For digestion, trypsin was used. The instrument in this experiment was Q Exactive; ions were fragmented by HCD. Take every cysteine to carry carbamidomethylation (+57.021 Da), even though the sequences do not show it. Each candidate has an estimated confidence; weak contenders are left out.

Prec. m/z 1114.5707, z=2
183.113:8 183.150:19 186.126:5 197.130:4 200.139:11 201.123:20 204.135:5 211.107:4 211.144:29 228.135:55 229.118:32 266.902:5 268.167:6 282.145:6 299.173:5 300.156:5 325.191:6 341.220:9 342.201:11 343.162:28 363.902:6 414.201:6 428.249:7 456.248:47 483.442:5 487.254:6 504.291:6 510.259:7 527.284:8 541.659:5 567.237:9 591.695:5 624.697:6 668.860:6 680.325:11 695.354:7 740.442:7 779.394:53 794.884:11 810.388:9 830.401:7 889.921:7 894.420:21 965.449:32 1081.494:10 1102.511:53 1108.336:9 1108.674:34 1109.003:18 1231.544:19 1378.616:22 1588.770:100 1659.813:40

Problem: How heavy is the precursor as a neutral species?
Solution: It comes to 2227.127 Da, via (m/z − 1.00728) × 2.

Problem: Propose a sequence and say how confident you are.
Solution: IDINIAPLFEHADVLMCTR
ID confidence: 99%
Not ruled out: none

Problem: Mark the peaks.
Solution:
mz,ion
1588.770,y13
228.135,int IN
779.394,y6
1102.511,y9
456.248,b4
1659.813,y14
965.449,y8
229.118,b2
211.144,int PL
343.162,int DIN
1378.616,y11
894.420,y7
201.123,a2
1231.544,y10
183.150,int PL-CO
342.201,b3
794.884,y13(2+)
200.139,int IN-CO
680.325,y5
341.220,int INI
567.237,y4
428.249,a4
695.354,int PLFEHA
830.401,y14(2+)
487.254,int PLFE
299.173,int NIA
211.107,b2-H2O

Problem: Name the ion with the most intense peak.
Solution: m/z 1588.770 represents y13, namely the last 13 residues (PLFEHADVLMCTR), charge 1+.